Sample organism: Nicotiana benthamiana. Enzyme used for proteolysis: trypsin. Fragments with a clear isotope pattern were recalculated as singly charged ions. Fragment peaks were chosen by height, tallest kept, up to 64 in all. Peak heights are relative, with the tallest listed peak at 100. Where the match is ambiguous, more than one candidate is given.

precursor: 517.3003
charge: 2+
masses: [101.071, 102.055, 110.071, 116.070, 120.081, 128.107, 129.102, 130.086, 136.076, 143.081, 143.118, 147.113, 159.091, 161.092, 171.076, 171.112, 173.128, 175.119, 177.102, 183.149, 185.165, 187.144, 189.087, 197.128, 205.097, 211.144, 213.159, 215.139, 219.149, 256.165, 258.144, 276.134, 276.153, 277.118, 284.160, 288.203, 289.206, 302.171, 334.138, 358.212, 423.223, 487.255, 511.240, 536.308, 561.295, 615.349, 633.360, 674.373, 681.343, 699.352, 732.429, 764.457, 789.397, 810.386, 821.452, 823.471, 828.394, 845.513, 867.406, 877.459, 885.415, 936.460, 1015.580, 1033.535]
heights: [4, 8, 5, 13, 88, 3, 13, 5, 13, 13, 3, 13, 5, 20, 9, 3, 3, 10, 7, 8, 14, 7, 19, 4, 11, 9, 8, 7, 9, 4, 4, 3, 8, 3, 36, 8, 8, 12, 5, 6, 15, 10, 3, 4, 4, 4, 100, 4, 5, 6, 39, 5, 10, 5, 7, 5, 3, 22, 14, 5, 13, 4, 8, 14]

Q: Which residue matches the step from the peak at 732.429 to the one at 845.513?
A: Gap 113.084: leucine or isoleucine (L/I), residue mass 113.084.

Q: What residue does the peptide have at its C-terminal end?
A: Lysine, i.e. K.

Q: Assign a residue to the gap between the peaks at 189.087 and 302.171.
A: The observed gap, 113.084, agrees with the residue mass of leucine or isoleucine (L/I), 113.084.

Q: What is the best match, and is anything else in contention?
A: STIVPLFEK, firm, 99%

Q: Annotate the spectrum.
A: 633.360 (y(5)), 120.081 (immonium F), 732.429 (y(6)), 284.160 (b(3)-18), 845.513 (y(7)), 161.092 (a(2)), 189.087 (b(2)), 423.223 (y(3)), 185.165 (internal IV-28), 129.102 (y(1)-18), 147.113 (y(1)), 302.171 (b(3)), 487.255 (internal PLFE), 171.076 (b(2)-18), 211.144 (internal PL), 213.159 (internal IV), 183.149 (internal PL-28), 276.153 (y(2)), 102.055 (immonium E), 187.144 (internal TI-28), 215.139 (internal TI), 358.212 (internal PLF), 130.086 (y(1)-17), 197.128 (internal VP), 258.144 (y(2)-18), 536.308 (y(4)), 615.349 (y(5)-18), 277.118 (internal FE)

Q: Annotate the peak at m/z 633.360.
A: Ion y(5) is the peak at m/z 633.360: the last 5 residues (PLFEK), charge 1+.

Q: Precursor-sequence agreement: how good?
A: The error is +0.5 ppm, given a calculated m/z of 517.3001.